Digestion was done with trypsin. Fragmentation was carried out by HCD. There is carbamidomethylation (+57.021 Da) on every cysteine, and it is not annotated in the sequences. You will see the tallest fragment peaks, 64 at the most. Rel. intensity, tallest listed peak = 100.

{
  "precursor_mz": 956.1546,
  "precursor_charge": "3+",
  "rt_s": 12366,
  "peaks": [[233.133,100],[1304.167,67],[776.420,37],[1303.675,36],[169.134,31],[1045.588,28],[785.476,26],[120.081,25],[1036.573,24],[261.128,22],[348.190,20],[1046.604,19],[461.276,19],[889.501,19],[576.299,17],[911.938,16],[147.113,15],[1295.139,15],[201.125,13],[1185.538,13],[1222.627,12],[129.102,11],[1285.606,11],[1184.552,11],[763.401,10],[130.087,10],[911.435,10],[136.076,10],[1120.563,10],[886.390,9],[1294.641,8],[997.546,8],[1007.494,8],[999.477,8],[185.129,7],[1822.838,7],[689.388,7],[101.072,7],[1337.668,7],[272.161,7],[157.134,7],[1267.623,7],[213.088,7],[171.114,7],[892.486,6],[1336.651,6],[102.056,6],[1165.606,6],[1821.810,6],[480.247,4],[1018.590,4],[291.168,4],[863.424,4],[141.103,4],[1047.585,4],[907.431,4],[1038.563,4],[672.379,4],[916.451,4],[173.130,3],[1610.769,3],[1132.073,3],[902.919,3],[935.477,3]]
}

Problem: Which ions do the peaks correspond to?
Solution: 147.113 -> y1 +K, 291.168 -> y3 +GS, 348.190 -> y4 +G, 461.276 -> y5 +L, 576.299 -> y6 +D, 689.388 -> y7 +L, 776.420 -> y8 +S, 889.501 -> y9 +L, 1036.573 -> y10 +F, 1165.606 -> y11 +E, 1222.627 -> y12 +G, 911.435 -> y18^2+, 1303.675 -> y25^2+, 261.128 -> b2 +M(+15.99)L, 1045.588 -> b9, 129.102 -> y1-H2O, 130.087 -> y1-NH3, 902.919 -> y18-NH3^2+, 1294.641 -> y25-H2O^2+, 1295.139 -> y25-NH3^2+, 907.431 -> b17-NH3^2+, 233.133 -> a2, 157.134 -> int AI-CO, 171.114 -> int LG, 173.130 -> int LS-CO, 185.129 -> int AI, 201.125 -> int LS, 213.088 -> int PD, 102.056 -> immonium E, 120.081 -> immonium F, 911.938 -> y18^2+ iso1, 1304.167 -> y25^2+ iso1

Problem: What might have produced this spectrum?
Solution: M(+15.99)LPTFVRAIPDGSENGEFLSLDLGGSK
How sure: 0.99

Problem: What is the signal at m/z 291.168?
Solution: The signal at m/z 291.168 corresponds to y3, namely the last 3 residues (GSK), charge 1+.

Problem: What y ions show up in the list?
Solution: y1, y3, y4, y5, y6, y7, y8, y9, y10, y11, y12, y18 and y25.